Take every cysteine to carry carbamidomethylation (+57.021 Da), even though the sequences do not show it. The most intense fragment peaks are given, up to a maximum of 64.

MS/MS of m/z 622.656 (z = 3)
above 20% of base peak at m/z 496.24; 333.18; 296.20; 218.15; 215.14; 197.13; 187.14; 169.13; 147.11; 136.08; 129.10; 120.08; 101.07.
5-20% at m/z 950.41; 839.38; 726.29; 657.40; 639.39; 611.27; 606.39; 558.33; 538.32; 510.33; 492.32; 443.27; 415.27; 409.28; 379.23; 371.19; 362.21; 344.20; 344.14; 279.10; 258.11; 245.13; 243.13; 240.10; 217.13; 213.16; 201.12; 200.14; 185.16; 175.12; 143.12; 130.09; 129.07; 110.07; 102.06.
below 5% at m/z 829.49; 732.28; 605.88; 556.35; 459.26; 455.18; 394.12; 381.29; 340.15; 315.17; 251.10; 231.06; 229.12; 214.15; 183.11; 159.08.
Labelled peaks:
* 147.11 = y1+
* 218.15 = y2+
* 333.18 = y3+
* 496.24 = y4+
* 611.27 = y5+
* 726.29 = y6+
* 839.38 = y7+
* 215.14 = b2+
* 362.21 = b3+
* 459.26 = b4+
* 558.33 = b5+
* 657.40 = b6+
* 129.10 = y1-H2O+
* 130.09 = y1-NH3+
* 200.14 = y2-H2O+
* 201.12 = y2-NH3+
* 315.17 = y3-H2O+
* 950.41 = y8-NH3+
* 197.13 = b2-H2O+
* 344.20 = b3-H2O+
* 639.39 = b6-H2O+
* 187.14 = a2+
* 185.16 = int. VL-CO
* 213.16 = int. VL
* 217.13 = int. FP-CO
* 229.12 = int. LD
* 231.06 = int. DD
* 240.10 = int. EQ-H2O
* 243.13 = int. LE
* 245.13 = int. FP
* 251.10 = int. DY-CO
* 258.11 = int. EQ
* 279.10 = int. DY
* 296.20 = int. PVV
* 344.14 = int. LDD
* 371.19 = int. LEQ
* 394.12 = int. DDY
* 409.28 = int. PVVL
* 443.27 = int. FPVV
* 538.32 = int. PVVLE
* 101.07 = immonium Q
* 102.06 = immonium E
* 120.08 = immonium F
* 136.08 = immonium Y
Best match: TLFPVVLEQLDDYN(+0.98)AK - 0.99
Molecular formula: C86H132N18O28
Monoisotopic mass: 1864.9458 Da
Explained intensity: 84%
Bond coverage: 12 of 15
Source protein: Laminin subunit alpha-4 (LAMA4, Q16363)
Species: Homo sapiens
Measured neutral mass: 1864.946 Da
Order taken from the database: T1-L2, L7-Q9

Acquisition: Sample species: Homo sapiens. Conditions of this sample: strain: normal human dermal fibroblasts (primary); material: cell culture supernatant (secreted proteins); treatment: untreated control; method: label-free DDA, Q Exactive. Proteolytic enzyme: trypsin. Tandem mass spectra were obtained by HCD.